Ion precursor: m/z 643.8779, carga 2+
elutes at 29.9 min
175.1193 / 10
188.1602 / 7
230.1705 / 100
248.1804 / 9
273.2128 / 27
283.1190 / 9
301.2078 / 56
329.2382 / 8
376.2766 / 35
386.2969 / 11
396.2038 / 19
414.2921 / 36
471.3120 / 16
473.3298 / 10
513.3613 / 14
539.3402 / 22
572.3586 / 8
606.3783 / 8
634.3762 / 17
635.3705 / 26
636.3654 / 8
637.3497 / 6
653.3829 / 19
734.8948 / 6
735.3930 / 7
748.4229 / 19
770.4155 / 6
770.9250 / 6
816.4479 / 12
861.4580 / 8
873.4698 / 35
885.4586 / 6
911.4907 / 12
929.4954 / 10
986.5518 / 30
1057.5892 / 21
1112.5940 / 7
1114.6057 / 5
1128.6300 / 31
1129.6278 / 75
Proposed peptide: (+229.16)-ALGYNYK(+229.16), 0.99
Modifications: a TMT 6/10/11-plex tag on the N-terminus and a TMT 6/10/11-plex tag on K7
Elemental formula: C55[13C]8H97N11[15N]2O15
Matched intensity: 62%
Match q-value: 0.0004
Protein match: Rab GTPase-binding effector protein 1 (Rabep1, O35551)
Location: 421-427
Neutral mass: 1285.741 Da
Ions assigned: 376.2766 y1 | 539.3402 y2 | 653.3829 y3 | 816.4479 y4 | 873.4698 y5 | 986.5518 y6 | 301.2078 b1 | 414.2921 b2 | 471.3120 b3 | 634.3762 b4 | 748.4229 b5 | 911.4907 b6 | 273.2128 a1 | 386.2969 a2 | 606.3783 a4 | 635.3705 parent-17^2+ | 230.1705 tag ion

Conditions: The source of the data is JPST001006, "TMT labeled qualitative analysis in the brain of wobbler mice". Sample source (organism): Mus musculus. Recorded for this sample: material: brain; tmt mix: wobbler and wild type; fraction: 5. The sample was digested using trypsin. The data come from Q Exactive.